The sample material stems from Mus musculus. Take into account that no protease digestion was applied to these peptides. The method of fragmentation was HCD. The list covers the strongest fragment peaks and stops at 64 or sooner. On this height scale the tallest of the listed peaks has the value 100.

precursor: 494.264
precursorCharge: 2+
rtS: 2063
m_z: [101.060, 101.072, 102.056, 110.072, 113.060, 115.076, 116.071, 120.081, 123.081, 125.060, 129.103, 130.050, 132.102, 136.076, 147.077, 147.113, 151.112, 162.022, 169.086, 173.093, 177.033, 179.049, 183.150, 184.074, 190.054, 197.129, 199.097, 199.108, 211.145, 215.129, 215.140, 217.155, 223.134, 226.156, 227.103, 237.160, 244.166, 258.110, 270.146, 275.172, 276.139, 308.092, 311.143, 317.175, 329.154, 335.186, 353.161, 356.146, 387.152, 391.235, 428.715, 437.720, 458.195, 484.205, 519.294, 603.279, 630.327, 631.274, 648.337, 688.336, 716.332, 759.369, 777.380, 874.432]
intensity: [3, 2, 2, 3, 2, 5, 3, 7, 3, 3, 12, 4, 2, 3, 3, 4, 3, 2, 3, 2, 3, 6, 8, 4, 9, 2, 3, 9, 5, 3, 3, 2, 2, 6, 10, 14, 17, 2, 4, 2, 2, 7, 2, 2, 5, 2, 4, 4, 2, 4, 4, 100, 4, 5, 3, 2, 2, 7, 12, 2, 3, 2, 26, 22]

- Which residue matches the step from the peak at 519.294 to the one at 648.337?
  The observed gap, 129.043, agrees with the residue mass of glutamate (E), 129.043.

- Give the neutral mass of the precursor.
  Result 986.513 Da; calc: (m/z − 1.00728) × 2.

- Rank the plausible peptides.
  LPEEQFPK, 99%

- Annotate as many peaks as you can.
  147.113 y1, 244.166 y2, 391.235 y3, 519.294 y4, 648.337 y5, 777.380 y6, 874.432 y7, 437.720 y7++, 211.145 b2, 129.103 y1-H2O, 226.156 y2-H2O, 630.327 y5-H2O, 759.369 y6-H2O, 428.715 y7-H2O++, 183.150 a2, 199.108 int(PE-CO), 227.103 int(PE), 258.110 int(EQ), 356.146 int(PEE), 387.152 int(EEQ), 484.205 int(PEEQ), 631.274 int(PEEQF), 101.072 Imm-Q, 102.056 Imm-E, 120.081 Imm-F

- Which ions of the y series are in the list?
  y1, y2, y3, y4, y5, y6 and y7.